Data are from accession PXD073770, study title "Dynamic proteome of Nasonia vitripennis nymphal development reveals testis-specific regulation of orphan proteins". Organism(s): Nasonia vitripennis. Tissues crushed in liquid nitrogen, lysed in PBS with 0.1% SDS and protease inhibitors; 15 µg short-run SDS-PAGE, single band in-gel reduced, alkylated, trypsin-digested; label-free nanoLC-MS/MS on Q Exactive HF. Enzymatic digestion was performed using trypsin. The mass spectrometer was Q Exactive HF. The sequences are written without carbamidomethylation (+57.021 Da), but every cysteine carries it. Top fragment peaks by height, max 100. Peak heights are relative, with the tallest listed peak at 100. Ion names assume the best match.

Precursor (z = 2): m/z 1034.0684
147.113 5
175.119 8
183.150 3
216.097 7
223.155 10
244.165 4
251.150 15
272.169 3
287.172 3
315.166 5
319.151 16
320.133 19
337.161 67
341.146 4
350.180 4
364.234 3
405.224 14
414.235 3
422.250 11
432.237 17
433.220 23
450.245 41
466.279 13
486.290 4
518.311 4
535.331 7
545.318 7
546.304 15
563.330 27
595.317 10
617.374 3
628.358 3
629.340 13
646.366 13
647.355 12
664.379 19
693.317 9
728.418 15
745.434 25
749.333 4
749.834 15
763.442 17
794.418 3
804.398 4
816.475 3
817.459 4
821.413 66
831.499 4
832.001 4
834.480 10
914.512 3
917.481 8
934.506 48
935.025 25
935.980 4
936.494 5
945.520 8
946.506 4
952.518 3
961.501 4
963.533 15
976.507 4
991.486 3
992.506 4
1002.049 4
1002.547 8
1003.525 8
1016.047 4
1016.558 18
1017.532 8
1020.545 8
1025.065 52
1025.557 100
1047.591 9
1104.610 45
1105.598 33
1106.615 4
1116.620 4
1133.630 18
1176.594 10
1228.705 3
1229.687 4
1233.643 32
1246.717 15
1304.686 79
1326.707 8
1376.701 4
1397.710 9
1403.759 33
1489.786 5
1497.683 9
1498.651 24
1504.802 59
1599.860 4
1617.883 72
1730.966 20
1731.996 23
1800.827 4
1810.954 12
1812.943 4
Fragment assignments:
- precursor-NH3++, 1025.557
- y_11, 1304.686
- y_14, 1617.883
- b_3, 337.161
- y_6, 821.413
- y_13, 1504.802
- precursor-H2O++, 1025.065
- y_7, 934.506
- y_9, 1104.610
- b_4, 450.245
- y_12, 1403.759
- y_10, 1233.643
- b_5, 563.330
- b_7-H2O, 745.434
- b_4-NH3, 433.220
- y_15, 1730.966
- b_3-NH3, 320.133
- b_6, 664.379
- b_11, 1133.630
- b_7, 763.442
- b_4-H2O, 432.237
- b_3-H2O, 319.151
- internal-HI, 251.150
- b_5-NH3, 546.304
- b_9, 963.533
- b_12, 1246.717
- y_3, 466.279
- b_6-H2O, 646.366
- b_6-NH3, 647.355
- a_4, 422.250
- internal-HI-CO, 223.155
- y_4, 595.317
- b_8, 834.480
- y_8, 1047.591
- y_7-NH3, 917.481
- b_10-H2O, 1002.547
- b_9-H2O, 945.520
- b_10, 1020.545
- b_10-NH3, 1003.525
- b_5-H2O, 545.318
- a_5, 535.331
- y_1, 147.113
- y_6-NH3, 804.398
- b_12-NH3, 1229.687
- b_9-NH3, 946.506
- b_11-NH3, 1116.620
- b_8-NH3, 817.459
- y_14-H2O, 1599.860
- b_12-H2O, 1228.705
- internal-HIL, 364.234
- b_8-H2O, 816.475
Match: QAHILTVAEGILPEEYRK [0.99]
Modified residues: none
Formula: C93H151N25O28
Intensity explained: 75%
Bond coverage: 13 of 17
Protein match: Uncharacterized protein (A0A7M7Q3P4)
Protein's organism: Nasonia vitripennis
Observed mass: 2066.122 Da
Residues whose order the peaks leave open: Q1-H3, P13-E14, Y16-R17